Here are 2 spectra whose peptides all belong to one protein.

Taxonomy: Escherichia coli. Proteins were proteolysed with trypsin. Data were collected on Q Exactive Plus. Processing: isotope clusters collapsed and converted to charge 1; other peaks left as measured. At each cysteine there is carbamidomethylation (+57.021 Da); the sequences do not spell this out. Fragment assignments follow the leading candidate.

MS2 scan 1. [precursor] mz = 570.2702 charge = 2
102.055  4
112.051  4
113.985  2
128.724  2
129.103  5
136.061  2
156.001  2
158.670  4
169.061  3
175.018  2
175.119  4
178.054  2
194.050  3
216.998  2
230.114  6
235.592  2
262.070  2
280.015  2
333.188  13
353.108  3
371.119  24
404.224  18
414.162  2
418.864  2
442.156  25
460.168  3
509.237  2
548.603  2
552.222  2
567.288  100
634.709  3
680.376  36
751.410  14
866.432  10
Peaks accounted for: 175.12 is y(1); 333.19 is y(3); 404.22 is y(4); 567.29 is y(5); 680.38 is y(6); 751.41 is y(7); 866.43 is y(8); 460.17 is b(5); 169.06 is b(2)-H2O; 371.12 is b(4)-H2O; 442.16 is b(5)-H2O; 102.06 is a(1); 230.11 is int. AGT
Best hit: EGSDAIYAGTR - 0.99

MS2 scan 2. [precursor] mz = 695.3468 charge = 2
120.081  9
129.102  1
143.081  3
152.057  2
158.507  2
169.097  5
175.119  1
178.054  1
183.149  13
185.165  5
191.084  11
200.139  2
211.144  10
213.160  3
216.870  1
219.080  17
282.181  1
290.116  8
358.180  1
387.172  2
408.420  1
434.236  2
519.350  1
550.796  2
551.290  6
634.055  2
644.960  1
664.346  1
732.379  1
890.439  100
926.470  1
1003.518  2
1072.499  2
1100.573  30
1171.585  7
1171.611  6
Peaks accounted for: 175.12 is y(1); 434.24 is y(4); 664.35 is y(6); 890.44 is y(8); 1003.52 is y(9); 1100.57 is y(10); 550.80 is y(10)(2+); 1171.61 is y(11); 219.08 is b(2); 290.12 is b(3); 387.17 is b(4); 191.08 is a(2); 169.10 is int. AP; 183.15 is int. PL-CO; 211.14 is int. PL; 282.18 is int. APL
Best hit: SMAPLPEMVATSR - 0.99

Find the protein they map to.
Methyl-accepting chemotaxis protein II (tar, P07017).

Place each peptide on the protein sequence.
SMAPLPEMVATSR (109-121), EGSDAIYAGTR (270-280).

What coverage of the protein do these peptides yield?
24 out of 553 residues (4%).